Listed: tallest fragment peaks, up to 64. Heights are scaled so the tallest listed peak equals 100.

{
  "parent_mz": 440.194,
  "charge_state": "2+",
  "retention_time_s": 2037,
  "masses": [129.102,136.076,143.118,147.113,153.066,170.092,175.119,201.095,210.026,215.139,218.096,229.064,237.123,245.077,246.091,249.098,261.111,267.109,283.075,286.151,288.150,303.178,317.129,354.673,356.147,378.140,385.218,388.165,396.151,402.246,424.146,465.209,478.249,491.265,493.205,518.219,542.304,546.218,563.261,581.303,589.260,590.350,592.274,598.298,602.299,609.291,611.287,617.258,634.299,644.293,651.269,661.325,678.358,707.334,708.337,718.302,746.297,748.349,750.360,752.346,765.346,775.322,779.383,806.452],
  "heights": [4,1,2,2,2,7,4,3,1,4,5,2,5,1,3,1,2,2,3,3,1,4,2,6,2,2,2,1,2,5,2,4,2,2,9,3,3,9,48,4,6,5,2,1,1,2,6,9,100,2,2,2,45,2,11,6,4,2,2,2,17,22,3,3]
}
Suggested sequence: NMAC(cam)VQ(deam)R
Confidence in the match: 0.55
Other contenders: another sequence or form, 0.45
What each peak is: 175.119 y1 | 218.096 a2 | 229.064 b2-NH3 | 246.091 b2 | 286.151 y2-H2O | 317.129 b3 | 385.218 y3-H2O | 563.261 y4 | 634.299 y5 | 765.346 y6

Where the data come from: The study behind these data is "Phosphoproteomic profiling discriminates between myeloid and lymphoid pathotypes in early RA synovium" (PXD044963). The material is from Homo sapiens. Experimental condition: material: synovial tissue biopsy; clinical group: rheumatoid arthritis, lymphoid pathotype; treatment: none (treatment-naive); extract: total proteome. Protein cleavage by trypsin. Data acquired on Q Exactive.